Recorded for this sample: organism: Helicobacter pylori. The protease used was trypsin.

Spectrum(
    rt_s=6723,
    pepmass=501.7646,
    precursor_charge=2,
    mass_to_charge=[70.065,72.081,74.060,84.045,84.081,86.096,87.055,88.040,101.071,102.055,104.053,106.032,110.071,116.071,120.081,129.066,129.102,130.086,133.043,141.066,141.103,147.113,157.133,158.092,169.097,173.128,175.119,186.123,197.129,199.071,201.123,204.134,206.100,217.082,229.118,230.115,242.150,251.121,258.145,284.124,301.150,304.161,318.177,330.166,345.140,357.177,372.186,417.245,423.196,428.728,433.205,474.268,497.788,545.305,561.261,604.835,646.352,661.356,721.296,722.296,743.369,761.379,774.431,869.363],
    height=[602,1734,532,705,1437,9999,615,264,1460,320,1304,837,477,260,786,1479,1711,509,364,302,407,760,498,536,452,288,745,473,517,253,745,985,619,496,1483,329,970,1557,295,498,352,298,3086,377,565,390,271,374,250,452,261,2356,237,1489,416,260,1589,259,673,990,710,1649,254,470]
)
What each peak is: 175.119 y1 +R, 417.245 y3 +EI, 761.379 y6 +SQE, 129.066 b1 +[Carbamidomethyl]-A, 242.150 b2 +L, 158.092 y1-NH3, 743.369 y6-H2O, 372.186 y6-H2O(2+), 428.728 y7-H2O(2+), 101.071 a1, 345.140 internal SQE, 84.045 imm E-H2O, 86.096 imm L/I, 102.055 imm E
Rank 1: [Carbamidomethyl]-ALSQEEIR - 0.75